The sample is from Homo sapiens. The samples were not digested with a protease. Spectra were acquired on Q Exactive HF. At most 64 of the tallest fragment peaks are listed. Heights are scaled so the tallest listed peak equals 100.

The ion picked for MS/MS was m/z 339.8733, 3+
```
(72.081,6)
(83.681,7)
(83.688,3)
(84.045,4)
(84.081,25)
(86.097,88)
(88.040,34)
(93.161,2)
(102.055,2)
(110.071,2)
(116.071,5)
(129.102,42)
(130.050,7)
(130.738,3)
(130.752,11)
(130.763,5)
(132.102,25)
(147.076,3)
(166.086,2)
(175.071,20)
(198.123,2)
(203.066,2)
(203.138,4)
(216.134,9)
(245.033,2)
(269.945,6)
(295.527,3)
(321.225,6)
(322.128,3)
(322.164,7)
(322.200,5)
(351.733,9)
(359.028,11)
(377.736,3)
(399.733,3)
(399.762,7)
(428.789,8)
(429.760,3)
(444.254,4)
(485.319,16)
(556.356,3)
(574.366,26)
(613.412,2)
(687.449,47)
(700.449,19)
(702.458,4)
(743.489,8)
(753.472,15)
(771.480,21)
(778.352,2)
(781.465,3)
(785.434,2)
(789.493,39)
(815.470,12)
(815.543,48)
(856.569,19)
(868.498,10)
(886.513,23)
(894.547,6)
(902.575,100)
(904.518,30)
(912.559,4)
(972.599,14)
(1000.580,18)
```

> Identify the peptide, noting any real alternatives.
DSKIRSKAL
Reliability: confident
Lower-ranked matches: none

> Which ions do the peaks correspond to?
132.10 (y1) | 203.14 (y2) | 574.37 (y5) | 687.45 (y6) | 815.54 (y7) | 902.58 (y8) | 203.07 (b2) | 166.09 (b3 2+) | 815.47 (b7) | 886.51 (b8) | 556.36 (y5-H2O) | 399.76 (y7-NH3 2+) | 399.73 (b7-NH3 2+) | 868.50 (b8-H2O) | 88.04 (a1) | 175.07 (a2) | 198.12 (internal-SK-H2O) | 216.13 (internal-SK) | 485.32 (internal-SKIR) | 84.08 (immonium K-NH3) | 86.10 (immonium L/I)